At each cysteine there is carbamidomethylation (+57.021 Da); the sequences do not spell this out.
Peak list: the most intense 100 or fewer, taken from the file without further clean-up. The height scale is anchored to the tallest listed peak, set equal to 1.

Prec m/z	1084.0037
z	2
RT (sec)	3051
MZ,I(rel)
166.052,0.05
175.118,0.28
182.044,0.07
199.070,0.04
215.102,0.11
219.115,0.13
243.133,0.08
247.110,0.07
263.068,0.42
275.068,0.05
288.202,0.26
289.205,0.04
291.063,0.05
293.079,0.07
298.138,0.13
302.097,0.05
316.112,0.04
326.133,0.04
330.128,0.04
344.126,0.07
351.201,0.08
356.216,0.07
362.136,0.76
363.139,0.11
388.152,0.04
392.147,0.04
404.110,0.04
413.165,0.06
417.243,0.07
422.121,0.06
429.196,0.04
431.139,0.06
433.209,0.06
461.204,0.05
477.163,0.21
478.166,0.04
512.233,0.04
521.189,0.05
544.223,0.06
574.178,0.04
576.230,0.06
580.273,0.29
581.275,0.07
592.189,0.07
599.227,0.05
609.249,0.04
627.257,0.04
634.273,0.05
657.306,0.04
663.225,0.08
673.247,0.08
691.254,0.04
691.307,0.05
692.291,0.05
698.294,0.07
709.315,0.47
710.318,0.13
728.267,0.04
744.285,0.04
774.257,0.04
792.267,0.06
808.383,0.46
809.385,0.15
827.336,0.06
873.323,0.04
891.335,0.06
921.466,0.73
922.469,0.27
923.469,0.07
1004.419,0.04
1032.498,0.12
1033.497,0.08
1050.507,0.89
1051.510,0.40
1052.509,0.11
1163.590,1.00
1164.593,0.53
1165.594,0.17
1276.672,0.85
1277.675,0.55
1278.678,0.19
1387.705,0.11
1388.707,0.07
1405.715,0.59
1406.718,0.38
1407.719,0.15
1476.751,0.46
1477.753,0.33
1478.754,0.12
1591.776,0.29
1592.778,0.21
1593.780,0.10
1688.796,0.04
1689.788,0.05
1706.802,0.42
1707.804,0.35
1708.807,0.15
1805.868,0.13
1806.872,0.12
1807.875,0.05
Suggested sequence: VDM(ox)VDDAELLELVEM(diox)EIR - 0.90
Chemical formula: C90H151N21O36S2; Precursor error: -6.6 ppm; Matched intensity: 94%; Bonds covered: 16 of 17; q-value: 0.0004; Observed mass: 2165.993 Da; Order not shown by the fragments: V1-D2
Peak annotations: [(1163.590, "y9"), (1050.507, "y8"), (1276.672, "y10"), (362.136, "b3"), (921.466, "y7"), (1405.715, "y11"), (1277.675, "y10 M+1"), (1164.593, "y9 M+1"), (709.315, "y5"), (808.383, "y6"), (1476.751, "y12"), (263.068, "DM(ox) internal"), (1706.802, "y14"), (1051.510, "y8 M+1"), (1406.718, "y11 M+1"), (1707.804, "y14 M+1"), (1477.753, "y12 M+1"), (1591.776, "y13"), (580.273, "y4"), (175.118, "y1"), (922.469, "y7 M+1"), (288.202, "y2"), (1592.778, "y13 M+1"), (477.163, "DM(ox)VD internal"), (1278.678, "y10 M+2"), (1165.594, "y9 M+2"), (809.385, "y6 M+1"), (1708.807, "y14 M+2"), (1407.719, "y11 M+2"), (298.138, "b3-CH4SO"), (1805.868, "y15"), (710.318, "y5 M+1"), (219.115, "M(ox)V-CO internal"), (1032.498, "y8-H2O"), (1478.754, "y12 M+2"), (1806.872, "y15 M+1"), (363.139, "b3 M+1"), (1387.705, "y11-H2O"), (1052.509, "y8 M+2"), (215.102, "b2"), (1593.780, "y13 M+2"), (673.247, "b6-H2O"), (243.133, "EL internal"), (1033.497, "y8-H2O M+1"), (1388.707, "y11-H2O M+1"), (417.243, "y3"), (293.079, "EM(diox) internal"), (247.110, "M(ox)V internal"), (923.469, "y7 M+2"), (698.294, "b7-CH4SO"), (344.126, "b3-H2O"), (356.216, "ELL internal"), (581.275, "y4 M+1"), (576.230, "b5"), (431.139, "DDAE internal"), (422.121, "EM(diox)E internal"), (891.335, "b8"), (433.209, "a4"), (827.336, "b8-CH4SO"), (1807.875, "y15 M+2"), (461.204, "b4"), (1689.788, "y14-NH3"), (521.189, "VEM(diox)E internal"), (302.097, "DDA internal"), (275.068, "EM(diox)-H2O internal"), (692.291, "y5-NH3"), (691.307, "y5-H2O"), (627.257, "b6-CH4SO"), (289.205, "y2 M+1"), (873.323, "b8-H2O"), (478.166, "DM(ox)VD internal M+1"), (429.196, "DAEL internal"), (316.112, "DAE internal"), (404.110, "EM(diox)E-H2O internal"), (512.233, "b5-CH4SO"), (1004.419, "b9"), (392.147, "VEM(diox) internal"), (691.254, "b6"), (744.285, "b7-H2O"), (330.128, "VDD internal"), (1688.796, "y14-H2O")]

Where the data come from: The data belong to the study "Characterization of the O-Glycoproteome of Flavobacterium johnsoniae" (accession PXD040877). The analysed material came from Flavobacterium johnsoniae UW101. The sample: strain: UW101; material: soluble fraction; extract: SDS-PAGE gel bands, trypsin digest. Enzyme used for proteolysis: trypsin. Which instrument? Orbitrap Fusion Lumos.